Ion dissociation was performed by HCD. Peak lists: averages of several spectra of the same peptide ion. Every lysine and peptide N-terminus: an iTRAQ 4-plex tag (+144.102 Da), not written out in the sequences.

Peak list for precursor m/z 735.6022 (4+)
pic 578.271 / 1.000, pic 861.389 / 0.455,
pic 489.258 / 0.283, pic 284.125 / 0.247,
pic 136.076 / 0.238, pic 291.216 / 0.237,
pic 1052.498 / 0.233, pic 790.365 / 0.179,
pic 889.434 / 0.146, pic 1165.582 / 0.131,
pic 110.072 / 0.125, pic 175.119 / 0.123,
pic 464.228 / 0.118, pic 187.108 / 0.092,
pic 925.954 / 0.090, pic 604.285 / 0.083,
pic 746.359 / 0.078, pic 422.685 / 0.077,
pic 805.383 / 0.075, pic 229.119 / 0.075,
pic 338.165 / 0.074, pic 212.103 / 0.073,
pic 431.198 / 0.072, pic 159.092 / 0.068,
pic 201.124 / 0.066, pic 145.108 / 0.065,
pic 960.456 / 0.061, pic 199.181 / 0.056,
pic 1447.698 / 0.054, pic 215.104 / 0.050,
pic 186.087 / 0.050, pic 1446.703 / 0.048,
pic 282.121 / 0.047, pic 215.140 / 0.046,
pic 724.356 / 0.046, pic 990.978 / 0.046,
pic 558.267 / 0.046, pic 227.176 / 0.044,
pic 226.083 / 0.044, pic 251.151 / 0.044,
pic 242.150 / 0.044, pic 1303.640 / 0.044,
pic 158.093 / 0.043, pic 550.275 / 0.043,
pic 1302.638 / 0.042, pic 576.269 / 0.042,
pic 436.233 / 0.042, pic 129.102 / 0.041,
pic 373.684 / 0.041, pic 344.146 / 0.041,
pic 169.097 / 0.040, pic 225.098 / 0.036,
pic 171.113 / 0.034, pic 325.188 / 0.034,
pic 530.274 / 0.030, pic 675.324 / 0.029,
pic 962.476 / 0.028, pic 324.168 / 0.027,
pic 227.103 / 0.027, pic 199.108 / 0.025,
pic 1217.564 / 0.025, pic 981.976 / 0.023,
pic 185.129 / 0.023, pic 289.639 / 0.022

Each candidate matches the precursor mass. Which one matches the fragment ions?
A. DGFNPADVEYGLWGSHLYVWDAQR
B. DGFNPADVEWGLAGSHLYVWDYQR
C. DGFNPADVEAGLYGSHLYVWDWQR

C - DGFNPADVEAGLYGSHLYVWDWQR.

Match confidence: almost certain, 99%
Marked peaks: b4 578.271, b7 861.389, y3 489.258, internal PAD 284.125, imm(Y) 136.076, y7 1052.498, y5 790.365, y6 889.434, y8 1165.582, imm(H) 110.072, y1 175.119, b3 464.228, internal DV-CO 187.108, y15²⁺ 925.954, y4 604.285, b6 746.359, y12²⁺ 805.383, internal VE 229.119, internal NP 212.103, imm(W) 159.092, internal VE-CO 201.124, whole tag 145.108, b8 960.456, y11 13C 1447.698, internal DV 215.104, y11 1446.703, internal GSH 282.121, internal HL 251.151, internal AGL 242.150, y9 13C 1303.640, y1-NH3 158.093, a4 550.275, y9 1302.638, a3 436.233, internal DVE 344.146, internal PA 169.097, internal SH 225.098, internal GL 171.113, b5 675.324, b11 1217.564